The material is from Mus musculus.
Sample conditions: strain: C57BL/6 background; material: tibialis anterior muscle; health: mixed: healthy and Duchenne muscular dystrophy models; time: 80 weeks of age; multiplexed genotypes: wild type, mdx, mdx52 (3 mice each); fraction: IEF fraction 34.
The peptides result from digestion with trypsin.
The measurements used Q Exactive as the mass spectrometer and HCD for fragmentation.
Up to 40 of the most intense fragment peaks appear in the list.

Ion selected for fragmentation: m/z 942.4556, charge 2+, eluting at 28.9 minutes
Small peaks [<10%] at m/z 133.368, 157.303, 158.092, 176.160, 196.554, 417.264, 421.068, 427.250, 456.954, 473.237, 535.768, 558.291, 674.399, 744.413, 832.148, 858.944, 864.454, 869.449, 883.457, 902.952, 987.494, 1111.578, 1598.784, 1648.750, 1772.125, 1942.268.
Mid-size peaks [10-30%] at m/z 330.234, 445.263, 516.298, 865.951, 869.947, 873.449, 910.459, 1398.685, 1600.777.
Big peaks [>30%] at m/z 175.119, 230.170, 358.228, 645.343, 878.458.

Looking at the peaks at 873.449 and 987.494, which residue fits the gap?
Taking the difference yields 114.045, in agreement with asparagine (N), residue mass 114.043.

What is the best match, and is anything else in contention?
(+229.16)-QSAEVENM(+15.99)M(+15.99)ISVER, near certain

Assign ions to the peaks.
y1-NH3 at 158.092, y1 at 175.119, whole tag at 230.170, a1 at 330.234, b1 at 358.228, a2 at 417.264, b2-H2O at 427.250, b2 at 445.263, y4-NH3 at 473.237, b3 at 516.298, b4 at 645.343, b5 at 744.413, b6 at 873.449, p-CH4SO 2+ at 910.459, b7 at 987.494

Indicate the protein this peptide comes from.
ATP-binding cassette sub-family C member 4 (Abcc4, E9Q236), residues 999 to 1012.

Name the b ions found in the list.
b1, b2, b3, b4, b5, b6 and b7.

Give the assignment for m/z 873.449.
The peak at m/z 873.449 belongs to b6, i.e. the first 6 residues (QSAEVE), charge 1+.